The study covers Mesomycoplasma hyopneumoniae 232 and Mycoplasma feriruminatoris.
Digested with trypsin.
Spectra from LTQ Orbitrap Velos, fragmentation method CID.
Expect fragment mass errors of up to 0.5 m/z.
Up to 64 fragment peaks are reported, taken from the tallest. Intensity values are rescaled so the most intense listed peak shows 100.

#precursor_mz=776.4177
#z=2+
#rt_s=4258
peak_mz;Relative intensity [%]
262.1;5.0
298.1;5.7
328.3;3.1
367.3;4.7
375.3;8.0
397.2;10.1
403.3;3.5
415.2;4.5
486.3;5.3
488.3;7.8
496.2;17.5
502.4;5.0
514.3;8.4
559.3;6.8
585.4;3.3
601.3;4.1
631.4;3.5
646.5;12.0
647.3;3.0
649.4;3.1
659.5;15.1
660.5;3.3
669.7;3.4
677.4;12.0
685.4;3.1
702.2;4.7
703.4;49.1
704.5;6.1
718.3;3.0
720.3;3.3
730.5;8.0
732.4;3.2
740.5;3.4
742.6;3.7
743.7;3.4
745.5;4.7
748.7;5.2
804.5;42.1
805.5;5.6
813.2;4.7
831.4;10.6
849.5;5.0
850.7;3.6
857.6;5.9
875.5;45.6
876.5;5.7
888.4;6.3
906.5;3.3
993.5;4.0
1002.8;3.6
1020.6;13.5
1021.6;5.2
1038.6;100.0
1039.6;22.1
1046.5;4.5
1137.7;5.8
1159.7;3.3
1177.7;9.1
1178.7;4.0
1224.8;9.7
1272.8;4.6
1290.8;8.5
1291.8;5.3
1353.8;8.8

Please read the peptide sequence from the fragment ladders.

The neutral mass of the precursor (m/z 776.4177, 2+) is 1550.821 Da.

Reading the y ions from the C-terminus, with water plus a proton (19.018) as the start:
y2 262.1: +243.1 = a gap, perhaps D + K/Q, or E + N, or G + W, or R + S
y3 375.3: +113.2 = L/I
y4 488.3: +113.0 = L/I
y5 559.3: +71.0 = A
y6 646.5: +87.2 = S
y7 703.4: +56.9 = G
y8 804.5: +101.1 = T
y9 875.5: +71.0 = A
y10 1038.6: +163.1 = Y
y11 1137.7: +99.1 = V
y12 1224.8: +87.1 = S
y13 1353.8: +129.0 = E
Subtract the last y ion from the whole peptide (MH+): 198.0 = a gap, perhaps P + T, or V + V

The b-ion series, read from the N-terminus, with a start of 1.007 (one proton):
b 328.3: +327.3 = a gap (residues unknown)
b 415.2: +86.9 = S
b 514.3: +99.1 = V
b 677.4: +163.1 = Y
b 849.5: +172.1 = a gap, perhaps A + T, or D + G
b 906.5: +57.0 = G
b 993.5: +87.0 = S
b 1177.7: +184.2 = a gap, perhaps A + L/I, or P + S
b 1290.8: +113.1 = L/I
From the last b ion to the whole peptide (MH+, less water): 243.0 = a gap, perhaps D + K/Q, or E + N, or G + W, or R + S

What the steps support is (198.0 Da)ESVYATGSALL(243.1 Da); they leave the rest open. Any L could be I.

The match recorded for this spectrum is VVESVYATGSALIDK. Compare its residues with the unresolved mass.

Gap 198.0 -> VV (198.137)
Gap 243.1 -> DK (243.122)
Its calculated mass is 1550.819 Da, and the precursor gives 1550.821.

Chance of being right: 99%
Peaks accounted for: y2 at 262.1 | b3 at 328.3 | y3 at 375.3 | b4-H2O at 397.2 | b4 at 415.2 | a5 at 486.3 | y4 at 488.3 | b5-H2O at 496.2 | b5 at 514.3 | y5 at 559.3 | y6 at 646.5 | y6 M+1 at 647.3 | a6 at 649.4 | b6-H2O at 659.5 | b6-H2O M+1 at 660.5 | b6 at 677.4 | y7-H2O at 685.4 | y7 at 703.4 | y7 M+1 at 704.5 | b7-H2O at 730.5 | y8 at 804.5 | y8 M+1 at 805.5 | b8-H2O at 831.4 | b8 at 849.5 | y9-H2O at 857.6 | y9 at 875.5 | y9 M+1 at 876.5 | b9 at 906.5 | b10 at 993.5 | y10-H2O at 1020.6 | y10 at 1038.6 | y10 M+1 at 1039.6 | b11-H2O at 1046.5 | y11 at 1137.7 | b12-H2O at 1159.7 | b12 at 1177.7 | b12 M+1 at 1178.7 | y12 at 1224.8 | b13-H2O at 1272.8 | b13 at 1290.8 | b13 M+1 at 1291.8 | y13 at 1353.8